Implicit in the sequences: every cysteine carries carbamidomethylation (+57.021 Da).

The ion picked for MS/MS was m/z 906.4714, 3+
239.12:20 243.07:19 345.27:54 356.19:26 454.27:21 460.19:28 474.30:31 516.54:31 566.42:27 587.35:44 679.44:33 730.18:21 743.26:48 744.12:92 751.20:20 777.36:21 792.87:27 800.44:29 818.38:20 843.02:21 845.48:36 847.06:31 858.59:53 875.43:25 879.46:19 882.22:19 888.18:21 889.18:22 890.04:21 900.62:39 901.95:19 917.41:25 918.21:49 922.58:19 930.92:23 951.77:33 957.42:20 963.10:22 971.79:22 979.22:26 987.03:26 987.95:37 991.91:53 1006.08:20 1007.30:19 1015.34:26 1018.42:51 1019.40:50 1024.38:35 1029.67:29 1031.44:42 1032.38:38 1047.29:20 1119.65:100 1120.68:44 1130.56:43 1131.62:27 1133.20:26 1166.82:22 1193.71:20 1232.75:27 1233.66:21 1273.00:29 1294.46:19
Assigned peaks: y3 +GIR 345.27; y4 +E 474.30; y5 +L 587.35; y8 +N[Deamidated]GV 858.59; y9 +C 1018.42; y10 +T 1119.65; y11 +L 1232.75; y18^2+ 971.79; b9 918.21; b10 +L 1031.44; b10^2+ 516.54; b11 +V 1130.56; b13^2+ +LN 679.44; b17^2+ 930.92; b18^2+ +N[Deamidated] 987.95; b2-H2O 239.12; y7 or b14^2+ 743.26; y10 isotope 1120.68; b11 isotope 1131.62; y11 isotope 1233.66
Best candidate: KQSGM[Oxidation]IDAALVLNQLTCN[Deamidated]GVLEGIR, 0.90
PTMs: oxidation on M5 and deamidation on N18
Theoretical neutral mass: 2716.3888 Da
Error: +1.3 ppm
Bond coverage: 13 of 24
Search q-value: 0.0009
Order not shown by the fragments: K1-D7, L12-N13, G19-V20, G23-R25

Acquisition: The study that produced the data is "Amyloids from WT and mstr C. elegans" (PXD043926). The sample was obtained from Caenorhabditis elegans. The study profiles the amyloid proteome of Caenorhabditis elegans, comparing wild-type (N2) worms with an mstr strain. Amyloids were enriched from young adult worms and analysed by bottom-up proteomics. The digesting enzyme was trypsin. Spectra from Orbitrap Fusion Lumos, fragmentation method HCD. MS2 resolution: low (0.5 m/z tolerance).